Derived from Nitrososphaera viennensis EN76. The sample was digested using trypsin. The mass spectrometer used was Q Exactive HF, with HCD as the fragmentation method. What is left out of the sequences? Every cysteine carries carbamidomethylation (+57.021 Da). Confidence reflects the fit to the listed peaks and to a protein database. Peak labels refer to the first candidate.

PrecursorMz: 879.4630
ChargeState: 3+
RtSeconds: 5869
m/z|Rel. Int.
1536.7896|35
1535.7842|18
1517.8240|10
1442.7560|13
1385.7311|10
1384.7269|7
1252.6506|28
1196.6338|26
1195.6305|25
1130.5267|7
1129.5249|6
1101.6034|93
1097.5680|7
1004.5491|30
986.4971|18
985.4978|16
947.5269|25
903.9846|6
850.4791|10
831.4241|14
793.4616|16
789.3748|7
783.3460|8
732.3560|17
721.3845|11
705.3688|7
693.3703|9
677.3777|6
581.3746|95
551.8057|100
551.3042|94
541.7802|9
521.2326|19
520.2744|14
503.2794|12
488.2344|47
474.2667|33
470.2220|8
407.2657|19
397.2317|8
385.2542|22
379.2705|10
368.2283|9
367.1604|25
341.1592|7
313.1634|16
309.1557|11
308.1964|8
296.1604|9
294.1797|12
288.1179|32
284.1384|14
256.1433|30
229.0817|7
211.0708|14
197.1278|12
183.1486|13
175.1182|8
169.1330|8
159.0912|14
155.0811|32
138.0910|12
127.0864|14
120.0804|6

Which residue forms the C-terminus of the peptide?
The residue is arginine (R).

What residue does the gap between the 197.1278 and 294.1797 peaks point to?
A gap of 97.0519 fits proline (P), residue mass 97.0528.

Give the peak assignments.
127.0864	int. PG-CO
155.0811	int. PG
159.0912	W immonium
169.1330	a2
175.1182	y1
197.1278	b2
256.1433	int. PW-CO
284.1384	int. PW
294.1797	b3
308.1964	int. PPI
309.1557	int. PGPG
341.1592	int. GPW
367.1604	int. PDPG
368.2283	y3-NH3
379.2705	a4
385.2542	y3
397.2317	y7++
407.2657	b4
474.2667	y9++
520.2744	int. PPIPD
521.2326	int. PGPGPD
551.3042	y11++
551.8057	y11++ M+1
581.3746	y5
721.3845	y14++
793.4616	y7
831.4241	b8
850.4791	y8
947.5269	y9
985.4978	b10
986.4971	b10 M+1
1004.5491	y10
1101.6034	y11
1195.6305	b12
1196.6338	b12 M+1
1252.6506	b13
1384.7269	y13
1385.7311	y13 M+1
1535.7842	b15

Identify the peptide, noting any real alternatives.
{"VPPIPDPDPGPIGPWPGPGPDPVPIR": "99%"}

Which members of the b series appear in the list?
b2, b3, b4, b8, b10, b12, b13 and b15.

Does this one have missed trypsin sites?
Missed sites: 0.